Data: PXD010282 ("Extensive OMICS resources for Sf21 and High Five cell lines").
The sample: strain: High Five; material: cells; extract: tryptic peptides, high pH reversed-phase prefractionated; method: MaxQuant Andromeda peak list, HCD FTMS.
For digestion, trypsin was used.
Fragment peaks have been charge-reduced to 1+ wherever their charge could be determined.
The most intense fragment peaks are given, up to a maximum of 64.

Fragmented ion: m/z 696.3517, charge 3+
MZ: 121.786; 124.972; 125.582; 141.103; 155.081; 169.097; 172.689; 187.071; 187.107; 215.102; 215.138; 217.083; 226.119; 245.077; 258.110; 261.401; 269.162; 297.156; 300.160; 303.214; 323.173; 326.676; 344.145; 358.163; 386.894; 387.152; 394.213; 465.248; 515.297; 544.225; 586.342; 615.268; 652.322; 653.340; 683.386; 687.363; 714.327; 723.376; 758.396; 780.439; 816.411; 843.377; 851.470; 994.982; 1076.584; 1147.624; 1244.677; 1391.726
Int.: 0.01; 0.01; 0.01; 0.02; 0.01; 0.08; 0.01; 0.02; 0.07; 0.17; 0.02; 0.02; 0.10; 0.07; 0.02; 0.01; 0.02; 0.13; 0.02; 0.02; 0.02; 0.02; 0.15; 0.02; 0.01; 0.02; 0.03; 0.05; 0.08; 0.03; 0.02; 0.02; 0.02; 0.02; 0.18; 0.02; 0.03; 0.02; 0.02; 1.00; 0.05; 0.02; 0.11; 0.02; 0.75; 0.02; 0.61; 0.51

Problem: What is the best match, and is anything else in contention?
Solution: VDELDAAEPAPGAAPPAPDRK
Reliability: 0.99

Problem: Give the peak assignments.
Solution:
141.103 internal PA-CO
155.081 internal PG
169.097 internal PA
187.071 internal DA
187.107 a2
215.102 b2
217.083 internal DE-CO
226.119 internal APG
245.077 internal DE
258.110 internal DAA
297.156 internal APGA
303.214 y2
323.173 internal PAPG
344.145 b3
358.163 internal DEL
387.152 internal DAAE
465.248 internal PAPGAA
515.297 y4
586.342 y5
683.386 y6
687.363 y14^2
714.327 b7
758.396 y16^2
780.439 y7
843.377 b8
851.470 y8
1076.584 y11
1147.624 y12
1244.677 y13

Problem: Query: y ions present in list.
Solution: y2, y4, y5, y6, y7, y8, y11, y12, y13, y14 and y16.

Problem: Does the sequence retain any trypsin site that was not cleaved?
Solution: Yes, 1; the enzyme did not cut after R20.

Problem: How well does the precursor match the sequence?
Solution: The m/z should be 696.3516 in theory, so the error is +0.1 ppm.